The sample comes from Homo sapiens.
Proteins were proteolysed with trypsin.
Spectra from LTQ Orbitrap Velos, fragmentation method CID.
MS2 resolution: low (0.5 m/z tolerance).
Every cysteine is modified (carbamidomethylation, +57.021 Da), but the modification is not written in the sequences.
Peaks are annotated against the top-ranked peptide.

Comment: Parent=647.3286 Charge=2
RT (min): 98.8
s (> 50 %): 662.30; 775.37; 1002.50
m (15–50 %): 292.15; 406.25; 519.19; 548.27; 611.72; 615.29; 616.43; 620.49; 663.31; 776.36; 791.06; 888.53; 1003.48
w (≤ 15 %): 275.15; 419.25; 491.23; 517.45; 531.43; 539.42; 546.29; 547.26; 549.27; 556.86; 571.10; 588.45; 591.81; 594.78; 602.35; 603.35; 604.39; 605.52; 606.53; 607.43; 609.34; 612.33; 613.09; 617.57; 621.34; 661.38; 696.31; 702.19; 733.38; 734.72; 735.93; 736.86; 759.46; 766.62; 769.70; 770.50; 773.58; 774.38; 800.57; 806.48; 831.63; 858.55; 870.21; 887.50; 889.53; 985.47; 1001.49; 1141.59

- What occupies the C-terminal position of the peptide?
  Arginine, i.e. R.

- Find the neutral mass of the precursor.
  From (m/z − 1.00728) × 2 we get 1292.643 Da.

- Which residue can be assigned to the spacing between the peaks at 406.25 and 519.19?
  Delta = 112.94; match: leucine or isoleucine (L/I) (residue mass 113.08).

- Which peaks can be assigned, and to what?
  275.15 b2-NH3; 292.15 b2; 406.25 b3; 419.25 y3; 491.23 a4; 519.19 b4; 548.27 y4; 549.27 y4 iso1; 615.29 b5-NH3; 662.30 y5; 663.31 y5 iso1; 775.37 y6; 776.36 y6 iso1; 888.53 y7; 889.53 y7 iso1; 985.47 y8-NH3; 1002.50 y8; 1003.48 y8 iso1

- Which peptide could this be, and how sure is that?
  {"YQNLLNEFSR[+10.0083]": "firm"}

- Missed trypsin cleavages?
  No site was missed.